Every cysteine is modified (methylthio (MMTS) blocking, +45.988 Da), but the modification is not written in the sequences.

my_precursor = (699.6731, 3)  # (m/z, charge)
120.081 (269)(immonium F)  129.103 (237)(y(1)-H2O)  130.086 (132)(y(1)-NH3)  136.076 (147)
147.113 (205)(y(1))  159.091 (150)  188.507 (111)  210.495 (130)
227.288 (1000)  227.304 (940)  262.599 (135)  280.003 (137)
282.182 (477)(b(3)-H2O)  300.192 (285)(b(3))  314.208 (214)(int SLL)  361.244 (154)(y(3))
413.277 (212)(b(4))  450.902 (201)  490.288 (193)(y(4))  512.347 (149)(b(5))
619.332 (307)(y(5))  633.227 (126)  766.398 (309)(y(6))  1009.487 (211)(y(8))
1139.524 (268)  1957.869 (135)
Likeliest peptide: VSLLVGGDSMEDQFEELTK, probability 0.99
Error: -0.4 ppm
Explained intensity: 49%
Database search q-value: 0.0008
Order not shown by the fragments: V1-L3, G6-E11, D12-Q13, L17-T18

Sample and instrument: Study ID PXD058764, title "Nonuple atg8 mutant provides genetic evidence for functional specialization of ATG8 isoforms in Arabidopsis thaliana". In terms of species, the sample is from Arabidopsis thaliana. Sample details: strain: Col-0; material: seedlings, 7-day-old; extract: streptavidin pull-down of biotinylated proteins, on-bead trypsin digest. Digested with trypsin. Instrument and fragmentation method: Orbitrap Exploris 480, HCD.